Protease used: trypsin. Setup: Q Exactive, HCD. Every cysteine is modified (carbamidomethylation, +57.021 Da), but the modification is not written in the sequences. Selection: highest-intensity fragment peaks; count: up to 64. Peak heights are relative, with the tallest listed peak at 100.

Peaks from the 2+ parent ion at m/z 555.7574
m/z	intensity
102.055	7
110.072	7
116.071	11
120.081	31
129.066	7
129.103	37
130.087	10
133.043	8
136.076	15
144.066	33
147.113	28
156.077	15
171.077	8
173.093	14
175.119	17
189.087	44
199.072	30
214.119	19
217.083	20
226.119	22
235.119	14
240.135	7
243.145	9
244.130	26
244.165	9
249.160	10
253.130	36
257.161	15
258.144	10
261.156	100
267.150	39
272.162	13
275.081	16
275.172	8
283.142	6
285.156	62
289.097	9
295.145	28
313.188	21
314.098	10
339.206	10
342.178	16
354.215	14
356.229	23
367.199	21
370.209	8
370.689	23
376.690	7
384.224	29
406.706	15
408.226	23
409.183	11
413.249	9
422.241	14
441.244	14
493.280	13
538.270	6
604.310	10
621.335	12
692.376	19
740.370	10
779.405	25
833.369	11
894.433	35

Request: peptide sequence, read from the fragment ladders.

The precursor has m/z 555.7574 and charge 2+, which gives a neutral mass of 1109.500 Da.

With water plus a proton (19.018) as the starting point, the y ladder from the C-terminus reads:
y1 147.113: +128.095 = K
y2 275.172: +128.059 = Q
y3 422.241: +147.069 = F
y4 493.280: +71.039 = A
y5 621.335: +128.055 = Q
y6 692.376: +71.041 = A
y7 779.405: +87.029 = S
y8 894.433: +115.028 = D
Going from the last y ion to the whole peptide (MH+): 216.07 = a gap that fits D + T, or E + S (order open)

Together the steps give <gap 216.07>DSAQAFQK, with each open stretch written as its mass.

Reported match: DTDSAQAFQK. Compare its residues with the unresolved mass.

DT weighs 216.075, for the gap of 216.07.
Peptide mass: 1109.499 Da (calculated).

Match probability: 0.99
Annotated peaks: immonium F (120.08), y1-H2O (129.10), y1-NH3 (130.09), y1 (147.11), a2 (189.09), b2-H2O (199.07), b2 (217.08), y2-H2O (257.16), y2-NH3 (258.14), y2 (275.17), b3-H2O (314.10), y3 (422.24), y4 (493.28), y5-NH3 (604.31), y5 (621.34), y6 (692.38), y7 (779.41), y8 (894.43)